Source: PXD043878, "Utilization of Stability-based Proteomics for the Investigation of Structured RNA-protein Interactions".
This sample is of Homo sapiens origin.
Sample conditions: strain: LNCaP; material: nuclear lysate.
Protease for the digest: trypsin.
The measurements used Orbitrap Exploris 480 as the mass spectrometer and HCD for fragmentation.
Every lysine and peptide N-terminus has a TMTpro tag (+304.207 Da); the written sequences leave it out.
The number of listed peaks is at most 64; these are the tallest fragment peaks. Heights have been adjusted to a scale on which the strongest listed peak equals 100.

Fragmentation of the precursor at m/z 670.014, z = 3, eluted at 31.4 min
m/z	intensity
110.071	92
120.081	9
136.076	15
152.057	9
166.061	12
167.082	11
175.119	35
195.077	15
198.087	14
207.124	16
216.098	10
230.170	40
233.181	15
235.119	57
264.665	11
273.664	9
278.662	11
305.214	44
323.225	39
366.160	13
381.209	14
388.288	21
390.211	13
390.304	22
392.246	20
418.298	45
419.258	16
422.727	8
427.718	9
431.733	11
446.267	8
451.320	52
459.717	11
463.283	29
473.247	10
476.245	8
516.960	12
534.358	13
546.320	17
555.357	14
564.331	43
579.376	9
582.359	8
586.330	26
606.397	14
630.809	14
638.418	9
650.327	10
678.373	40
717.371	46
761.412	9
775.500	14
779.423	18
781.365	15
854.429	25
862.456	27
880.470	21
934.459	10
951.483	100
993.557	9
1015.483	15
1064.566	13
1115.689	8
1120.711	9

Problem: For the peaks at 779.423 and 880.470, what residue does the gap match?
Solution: A gap of 101.047 fits threonine (T), residue mass 101.048.

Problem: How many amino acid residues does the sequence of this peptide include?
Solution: 15 residues long.

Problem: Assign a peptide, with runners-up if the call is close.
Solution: SATNTTLPHMLM[Oxidation]SQR, 95%

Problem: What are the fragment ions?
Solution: 110.07 is imm H; 175.12 is y1; 305.21 is cleaved tag; 366.16 is PHM internal; 390.21 is y3; 392.25 is b1; 427.72 is y7-CH4SO++; 459.72 is y7++; 463.28 is b2; 473.25 is y4-CH4SO; 546.32 is b3-H2O; 564.33 is b3; 586.33 is y5-CH4SO; 650.33 is y5; 678.37 is b4; 717.37 is y6-CH4SO; 761.41 is b5-H2O; 779.42 is b5; 781.37 is y6; 854.43 is y7-CH4SO; 862.46 is b6-H2O; 880.47 is b6; 951.48 is y8-CH4SO; 993.56 is b7; 1015.48 is y8; 1064.57 is y9-CH4SO

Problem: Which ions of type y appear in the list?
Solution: y1, y3, y5, y6, y7 and y8.